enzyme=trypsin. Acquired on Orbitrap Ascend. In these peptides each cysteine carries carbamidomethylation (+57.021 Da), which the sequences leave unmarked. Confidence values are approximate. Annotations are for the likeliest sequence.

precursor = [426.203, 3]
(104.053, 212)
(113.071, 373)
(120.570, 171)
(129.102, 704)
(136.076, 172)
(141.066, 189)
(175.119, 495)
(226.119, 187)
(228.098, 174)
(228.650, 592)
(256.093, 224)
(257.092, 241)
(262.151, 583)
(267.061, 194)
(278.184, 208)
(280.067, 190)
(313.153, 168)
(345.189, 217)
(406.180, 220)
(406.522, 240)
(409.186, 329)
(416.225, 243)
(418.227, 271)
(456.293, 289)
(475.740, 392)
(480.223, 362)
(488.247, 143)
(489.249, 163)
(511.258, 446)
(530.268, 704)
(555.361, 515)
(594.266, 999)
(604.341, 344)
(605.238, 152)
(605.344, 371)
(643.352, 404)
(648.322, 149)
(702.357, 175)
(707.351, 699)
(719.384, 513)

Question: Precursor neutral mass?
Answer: Applying (m/z − 1.00728) × 3 yields 1275.587 Da.

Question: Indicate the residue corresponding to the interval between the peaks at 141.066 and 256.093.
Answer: The step is 115.027; aspartate (D) has residue mass 115.027 and matches it.

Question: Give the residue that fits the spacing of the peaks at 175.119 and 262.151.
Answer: gap=87.032; residue=serine (S); residue mass=87.032

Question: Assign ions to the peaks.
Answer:
y1	175.119
y2	262.151
y3	409.186
y4	480.223
y5	594.266
y6	707.351
y7^2	418.227
y8^2	475.740
y9^2	511.258
b1	141.066
b2	256.093
y3-CH4SO	345.189
y4-CH4SO	416.225
y5-CH4SO	530.268
y6-CH4SO	643.352
a1	113.071
a2	228.098
immonium M	104.053

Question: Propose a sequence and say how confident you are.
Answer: (+26.02)-NDADKINAM(+15.99)SR
Assignment confidence: 85%
Next best: anything else (confidence 15%)